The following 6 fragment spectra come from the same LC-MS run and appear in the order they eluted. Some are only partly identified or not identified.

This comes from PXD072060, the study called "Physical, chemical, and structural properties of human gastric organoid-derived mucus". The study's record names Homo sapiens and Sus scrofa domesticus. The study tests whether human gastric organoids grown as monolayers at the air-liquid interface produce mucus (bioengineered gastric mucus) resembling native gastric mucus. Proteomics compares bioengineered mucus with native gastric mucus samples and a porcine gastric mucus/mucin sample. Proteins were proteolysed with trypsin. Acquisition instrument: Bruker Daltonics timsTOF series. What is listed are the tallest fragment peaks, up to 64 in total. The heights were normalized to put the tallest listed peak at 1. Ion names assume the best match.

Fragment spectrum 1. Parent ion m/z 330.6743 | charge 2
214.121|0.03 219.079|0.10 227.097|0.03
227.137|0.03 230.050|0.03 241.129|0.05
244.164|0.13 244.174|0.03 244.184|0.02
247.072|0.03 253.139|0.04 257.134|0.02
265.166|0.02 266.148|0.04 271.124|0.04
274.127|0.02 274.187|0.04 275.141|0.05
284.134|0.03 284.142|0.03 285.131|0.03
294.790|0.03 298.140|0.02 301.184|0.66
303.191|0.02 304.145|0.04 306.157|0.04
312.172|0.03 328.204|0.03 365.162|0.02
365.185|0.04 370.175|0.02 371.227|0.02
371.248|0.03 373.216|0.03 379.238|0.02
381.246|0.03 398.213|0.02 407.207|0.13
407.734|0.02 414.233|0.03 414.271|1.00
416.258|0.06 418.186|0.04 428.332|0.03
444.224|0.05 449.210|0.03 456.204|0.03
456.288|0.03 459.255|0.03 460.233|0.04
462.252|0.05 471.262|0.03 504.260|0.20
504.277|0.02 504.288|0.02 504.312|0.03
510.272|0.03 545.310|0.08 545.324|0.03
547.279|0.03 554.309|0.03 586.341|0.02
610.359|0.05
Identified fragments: -
ID: not identified

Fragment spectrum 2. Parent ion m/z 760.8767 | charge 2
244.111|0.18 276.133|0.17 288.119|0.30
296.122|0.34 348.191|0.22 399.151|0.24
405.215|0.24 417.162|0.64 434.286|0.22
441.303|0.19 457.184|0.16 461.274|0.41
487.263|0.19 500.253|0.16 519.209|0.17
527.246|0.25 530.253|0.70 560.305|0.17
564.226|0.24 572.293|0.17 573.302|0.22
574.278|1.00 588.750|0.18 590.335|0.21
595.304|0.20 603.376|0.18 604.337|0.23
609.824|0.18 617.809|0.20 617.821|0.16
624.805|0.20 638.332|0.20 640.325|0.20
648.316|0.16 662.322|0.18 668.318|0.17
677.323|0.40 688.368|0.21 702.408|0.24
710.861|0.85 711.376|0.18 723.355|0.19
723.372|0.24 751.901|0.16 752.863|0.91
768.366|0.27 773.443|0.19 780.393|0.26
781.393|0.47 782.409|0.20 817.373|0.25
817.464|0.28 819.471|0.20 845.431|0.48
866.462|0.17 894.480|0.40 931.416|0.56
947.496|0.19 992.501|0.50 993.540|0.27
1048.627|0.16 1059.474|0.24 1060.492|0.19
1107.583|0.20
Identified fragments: -
ID: unidentified

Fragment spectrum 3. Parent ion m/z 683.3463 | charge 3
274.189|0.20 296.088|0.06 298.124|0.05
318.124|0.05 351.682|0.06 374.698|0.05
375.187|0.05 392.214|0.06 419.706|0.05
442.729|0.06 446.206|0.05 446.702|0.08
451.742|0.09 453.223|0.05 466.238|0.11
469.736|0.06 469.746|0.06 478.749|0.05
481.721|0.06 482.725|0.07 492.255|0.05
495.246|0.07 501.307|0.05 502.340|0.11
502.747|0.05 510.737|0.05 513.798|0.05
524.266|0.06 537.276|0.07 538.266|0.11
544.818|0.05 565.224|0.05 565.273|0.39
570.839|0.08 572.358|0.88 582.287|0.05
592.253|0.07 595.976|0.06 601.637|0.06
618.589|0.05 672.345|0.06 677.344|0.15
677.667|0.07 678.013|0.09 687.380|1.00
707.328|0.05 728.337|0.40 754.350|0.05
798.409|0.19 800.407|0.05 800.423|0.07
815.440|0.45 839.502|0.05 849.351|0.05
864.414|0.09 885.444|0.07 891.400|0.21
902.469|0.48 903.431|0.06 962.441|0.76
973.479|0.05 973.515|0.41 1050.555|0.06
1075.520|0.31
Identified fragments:
274.189 → y2
973.515 → y8
446.206 → b4
754.350 → b7
891.400 → b8
962.441 → b9
481.721 → b9²⁺
1075.520 → b10
538.266 → b10²⁺
478.749 → y8-NH3²⁺
677.344 → precursor-H2O³⁺
677.667 → precursor-NH3³⁺
ID: ASWTHNGHALDSQRVNVR (90%)
Modifications: none | Precursor error: +3.6 ppm | Cleavages seen: 6 of 17

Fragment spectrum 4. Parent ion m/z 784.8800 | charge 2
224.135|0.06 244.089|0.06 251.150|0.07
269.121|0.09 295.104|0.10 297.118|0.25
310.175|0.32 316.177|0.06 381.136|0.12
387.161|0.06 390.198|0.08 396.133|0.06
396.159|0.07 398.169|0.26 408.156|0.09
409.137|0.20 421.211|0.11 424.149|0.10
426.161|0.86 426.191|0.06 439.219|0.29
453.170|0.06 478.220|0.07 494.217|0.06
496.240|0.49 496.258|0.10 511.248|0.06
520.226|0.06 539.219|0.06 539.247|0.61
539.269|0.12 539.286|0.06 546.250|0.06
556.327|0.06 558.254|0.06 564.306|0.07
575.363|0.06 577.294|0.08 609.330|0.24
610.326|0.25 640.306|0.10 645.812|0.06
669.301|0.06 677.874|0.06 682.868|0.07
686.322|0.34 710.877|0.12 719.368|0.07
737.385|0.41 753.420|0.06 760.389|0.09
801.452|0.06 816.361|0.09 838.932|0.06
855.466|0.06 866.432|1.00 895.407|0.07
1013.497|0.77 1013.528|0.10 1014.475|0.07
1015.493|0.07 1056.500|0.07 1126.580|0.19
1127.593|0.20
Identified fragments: -
ID: unassigned

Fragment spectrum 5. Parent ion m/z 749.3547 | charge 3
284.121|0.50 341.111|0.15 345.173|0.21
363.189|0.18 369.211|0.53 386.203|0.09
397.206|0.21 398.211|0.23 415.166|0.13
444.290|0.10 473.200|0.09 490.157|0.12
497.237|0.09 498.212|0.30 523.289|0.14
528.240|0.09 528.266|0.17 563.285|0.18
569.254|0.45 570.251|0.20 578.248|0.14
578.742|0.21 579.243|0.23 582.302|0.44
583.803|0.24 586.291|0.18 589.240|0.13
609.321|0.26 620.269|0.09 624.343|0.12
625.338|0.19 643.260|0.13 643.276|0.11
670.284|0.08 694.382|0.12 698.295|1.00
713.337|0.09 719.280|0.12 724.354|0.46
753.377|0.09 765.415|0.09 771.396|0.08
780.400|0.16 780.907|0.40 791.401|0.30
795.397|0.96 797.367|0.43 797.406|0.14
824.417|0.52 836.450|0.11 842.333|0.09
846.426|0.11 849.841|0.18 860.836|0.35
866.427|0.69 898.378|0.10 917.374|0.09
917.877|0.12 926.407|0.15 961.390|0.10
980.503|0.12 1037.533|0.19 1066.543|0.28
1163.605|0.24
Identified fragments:
523.289 → y4
624.343 → y5
753.377 → y6
824.417 → y7
980.503 → y9
1037.533 → y10
386.203 → b5
586.291 → b7
961.390 → b10
497.237 → b6-H2O
ID: GGSAIEAMEDFTGGVAETFQTK (90%)
Modifications: none | Precursor error: +9.5 ppm | Cleavages seen: 9 of 21 | Protein's organism: Homo sapiens
Probable second peptide in the scan: SHC[Carbamidomethyl]IAEVENDEM[Oxidation]PADLPSLAADFVESK, 4+, precursor 748.35. Ions: y3 363.189, b4 498.212, b5 569.254, y5 609.321, b6 698.295, y6 724.354, b7 797.367, y8 866.427, b8 926.407, y10 1066.543

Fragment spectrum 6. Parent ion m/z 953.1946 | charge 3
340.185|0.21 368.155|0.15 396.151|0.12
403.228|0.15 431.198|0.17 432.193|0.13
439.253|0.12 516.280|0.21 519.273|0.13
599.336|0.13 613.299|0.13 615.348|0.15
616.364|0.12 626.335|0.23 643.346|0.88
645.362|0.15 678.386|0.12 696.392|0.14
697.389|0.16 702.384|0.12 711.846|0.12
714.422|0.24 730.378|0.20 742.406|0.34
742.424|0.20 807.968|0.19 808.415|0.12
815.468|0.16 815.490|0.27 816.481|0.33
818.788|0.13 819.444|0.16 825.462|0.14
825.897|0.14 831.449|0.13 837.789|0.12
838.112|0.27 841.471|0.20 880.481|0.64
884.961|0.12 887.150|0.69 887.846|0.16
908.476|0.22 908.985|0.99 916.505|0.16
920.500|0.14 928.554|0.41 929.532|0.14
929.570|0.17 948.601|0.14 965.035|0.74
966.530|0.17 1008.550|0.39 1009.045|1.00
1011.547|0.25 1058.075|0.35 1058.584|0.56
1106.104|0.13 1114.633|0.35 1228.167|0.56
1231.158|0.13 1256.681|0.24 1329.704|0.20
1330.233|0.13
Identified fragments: -
ID: no reliable match